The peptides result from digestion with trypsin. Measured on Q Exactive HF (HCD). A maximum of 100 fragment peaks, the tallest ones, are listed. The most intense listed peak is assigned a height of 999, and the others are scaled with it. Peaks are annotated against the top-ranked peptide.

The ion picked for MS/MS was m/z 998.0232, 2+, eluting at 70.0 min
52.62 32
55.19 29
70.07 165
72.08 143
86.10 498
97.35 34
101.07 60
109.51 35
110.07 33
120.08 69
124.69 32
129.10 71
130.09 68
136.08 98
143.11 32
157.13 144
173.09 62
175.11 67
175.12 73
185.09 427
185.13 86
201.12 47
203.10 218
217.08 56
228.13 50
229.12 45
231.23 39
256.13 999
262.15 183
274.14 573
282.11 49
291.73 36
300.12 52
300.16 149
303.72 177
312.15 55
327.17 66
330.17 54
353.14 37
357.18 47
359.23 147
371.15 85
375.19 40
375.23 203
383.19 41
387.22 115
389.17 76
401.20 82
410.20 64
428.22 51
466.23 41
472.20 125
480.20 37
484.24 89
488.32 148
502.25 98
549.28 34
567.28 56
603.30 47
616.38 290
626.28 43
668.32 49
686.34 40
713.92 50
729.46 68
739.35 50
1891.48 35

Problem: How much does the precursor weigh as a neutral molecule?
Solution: Using (m/z − 1.00728) × 2, the mass is 1994.032 Da.

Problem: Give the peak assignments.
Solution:
m/z 175.12: y1
m/z 262.15: y2
m/z 375.23: y3
m/z 488.32: y4
m/z 616.38: y6
m/z 729.46: y7
m/z 203.10: b2
m/z 274.14: b3
m/z 387.22: b4
m/z 502.25: b5
m/z 603.30: b6
m/z 185.09: b2-H2O
m/z 256.13: b3-H2O
m/z 484.24: b5-H2O
m/z 686.34: b7-H2O
m/z 175.11: a2
m/z 359.23: a4
m/z 157.13: internal-AI-CO
m/z 173.09: internal-TA
m/z 185.13: internal-AI
m/z 201.12: internal-LS
m/z 217.08: internal-DT
m/z 229.12: internal-ID
m/z 300.16: internal-AID
m/z 312.15: internal-IDT-H2O
m/z 330.17: internal-IDT
m/z 389.17: internal-DTTA
m/z 401.20: internal-TAID
m/z 86.10: L/I immonium
m/z 120.08: F immonium

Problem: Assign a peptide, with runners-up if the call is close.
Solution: TTAIDTTAAGDTFIGALLSR (confidence 99%)

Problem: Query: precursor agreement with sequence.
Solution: Using the theoretical m/z of 998.0233, one obtains an error of -0.1 ppm.

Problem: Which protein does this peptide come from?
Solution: Ribokinase (rbsK, A0A3F3H2J9), residues 246 to 265.

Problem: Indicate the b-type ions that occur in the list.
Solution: b2, b3, b4, b5 and b6.